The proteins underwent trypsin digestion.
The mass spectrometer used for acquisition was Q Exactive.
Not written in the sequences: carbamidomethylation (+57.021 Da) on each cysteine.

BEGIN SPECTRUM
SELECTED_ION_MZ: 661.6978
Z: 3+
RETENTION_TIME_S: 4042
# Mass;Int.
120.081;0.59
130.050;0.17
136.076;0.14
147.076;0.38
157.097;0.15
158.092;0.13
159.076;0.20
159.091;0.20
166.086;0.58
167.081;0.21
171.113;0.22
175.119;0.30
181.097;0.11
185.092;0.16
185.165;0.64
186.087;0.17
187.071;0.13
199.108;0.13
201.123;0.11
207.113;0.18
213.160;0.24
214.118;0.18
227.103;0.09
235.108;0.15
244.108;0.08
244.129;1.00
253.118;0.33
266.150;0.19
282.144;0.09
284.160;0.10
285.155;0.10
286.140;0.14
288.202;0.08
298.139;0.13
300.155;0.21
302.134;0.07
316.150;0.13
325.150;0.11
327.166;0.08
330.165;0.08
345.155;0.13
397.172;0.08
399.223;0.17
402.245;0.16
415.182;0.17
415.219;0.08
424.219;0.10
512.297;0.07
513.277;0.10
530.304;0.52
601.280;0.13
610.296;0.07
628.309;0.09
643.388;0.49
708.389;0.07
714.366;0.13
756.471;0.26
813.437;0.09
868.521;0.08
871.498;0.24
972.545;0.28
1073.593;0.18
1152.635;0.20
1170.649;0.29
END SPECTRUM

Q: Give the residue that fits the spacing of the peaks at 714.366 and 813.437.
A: The gap is 99.071, which matches valine (V), residue mass 99.068.

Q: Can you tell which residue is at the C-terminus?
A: That is arginine (R).

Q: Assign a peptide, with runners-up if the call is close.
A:
#1 IVGELSDVPTTDLLQNLR (firm, 99%)

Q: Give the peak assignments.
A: 175.119 -> y1; 288.202 -> y2; 402.245 -> y3; 530.304 -> y4; 643.388 -> y5; 756.471 -> y6; 871.498 -> y7; 972.545 -> y8; 1073.593 -> y9; 1170.649 -> y10; 213.160 -> b2; 399.223 -> b4; 714.366 -> b7; 813.437 -> b8; 158.092 -> y1-17; 512.297 -> y4-18; 513.277 -> y4-17; 1152.635 -> y10-18; 185.165 -> a2; 282.144 -> int. GEL-18; 286.140 -> int. VGE; 298.139 -> int. LSD-18; 300.155 -> int. GEL; 302.134 -> int. SDV; 316.150 -> int. LSD; 330.165 -> int. ELS; 415.182 -> int. PTTD; 415.219 -> int. LSDV

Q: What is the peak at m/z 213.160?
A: Assignment for m/z 213.160: b2, i.e. the first 2 residues (IV), charge 1+.

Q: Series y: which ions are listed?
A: y1, y2, y3, y4, y5, y6, y7, y8, y9 and y10.

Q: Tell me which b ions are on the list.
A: b2, b4, b7 and b8.